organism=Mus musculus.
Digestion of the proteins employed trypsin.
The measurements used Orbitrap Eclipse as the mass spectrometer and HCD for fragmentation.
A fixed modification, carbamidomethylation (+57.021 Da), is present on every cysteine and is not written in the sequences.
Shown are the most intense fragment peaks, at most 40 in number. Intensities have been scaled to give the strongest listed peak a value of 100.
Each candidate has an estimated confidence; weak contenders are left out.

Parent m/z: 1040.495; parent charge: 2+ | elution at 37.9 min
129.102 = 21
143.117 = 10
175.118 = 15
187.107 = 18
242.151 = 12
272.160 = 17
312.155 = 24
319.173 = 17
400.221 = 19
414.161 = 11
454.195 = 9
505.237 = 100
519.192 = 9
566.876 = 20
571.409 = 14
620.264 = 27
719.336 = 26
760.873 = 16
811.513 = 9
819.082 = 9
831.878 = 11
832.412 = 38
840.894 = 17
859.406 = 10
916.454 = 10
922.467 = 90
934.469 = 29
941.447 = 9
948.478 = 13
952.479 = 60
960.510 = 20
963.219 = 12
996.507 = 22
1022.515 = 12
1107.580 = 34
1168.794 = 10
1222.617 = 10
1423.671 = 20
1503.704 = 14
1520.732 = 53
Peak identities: y1 175.118, internal-LQ 242.151, b3 272.160, y3 319.173, b4 400.221, internal-PSND 414.161, y5 505.237, y6 620.264, y7 719.336, y14++ 760.873, y15-H2O++ 831.878, y8 832.412, y15++ 840.894, y9 960.510, y10 1107.580, y11 1222.617, y13 1423.671, y14-NH3 1503.704, y14 1520.732
Interpretation: TGLQCPSNDFKLVDGESGR
Estimated confidence: confident, 99%
PTMs: only the fixed ones
Formula: C86H138N26O32S
Calculated monoisotopic mass: 2078.9691 Da
Bond coverage: 13 of 18
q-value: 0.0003
Protein: Protein Shroom2 (Shroom2, A2ALU4)
Protein positions: 582-600
Order taken from the database: T1-L3, S7-N8, G15-E16, S17-G18